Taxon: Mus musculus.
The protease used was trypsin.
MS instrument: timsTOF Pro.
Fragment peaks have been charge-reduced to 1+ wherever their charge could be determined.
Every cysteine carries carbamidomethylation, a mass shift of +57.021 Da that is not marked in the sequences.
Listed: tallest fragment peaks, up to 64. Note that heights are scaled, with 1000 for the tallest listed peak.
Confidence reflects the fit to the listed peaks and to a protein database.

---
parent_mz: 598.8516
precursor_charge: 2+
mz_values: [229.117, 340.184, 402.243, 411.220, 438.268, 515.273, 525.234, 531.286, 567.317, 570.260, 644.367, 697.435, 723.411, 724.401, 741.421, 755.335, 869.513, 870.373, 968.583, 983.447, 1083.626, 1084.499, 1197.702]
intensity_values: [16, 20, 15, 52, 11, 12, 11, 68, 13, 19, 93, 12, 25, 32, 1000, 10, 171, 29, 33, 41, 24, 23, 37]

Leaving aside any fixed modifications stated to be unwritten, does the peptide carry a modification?
No, nothing to report.

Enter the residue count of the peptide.
Number of residues: 11.

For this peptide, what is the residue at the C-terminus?
R, that is, arginine.

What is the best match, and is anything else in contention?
{"LDVKPLEAVGR": "99%"}

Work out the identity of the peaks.
402.243 y4; 531.286 y5; 644.367 y6; 741.421 y7; 869.513 y8; 968.583 y9; 229.117 b2; 723.411 y7-H2O; 724.401 y7-NH3; 438.268 b4-H2O; 340.184 internal PLE; 411.220 internal PLEA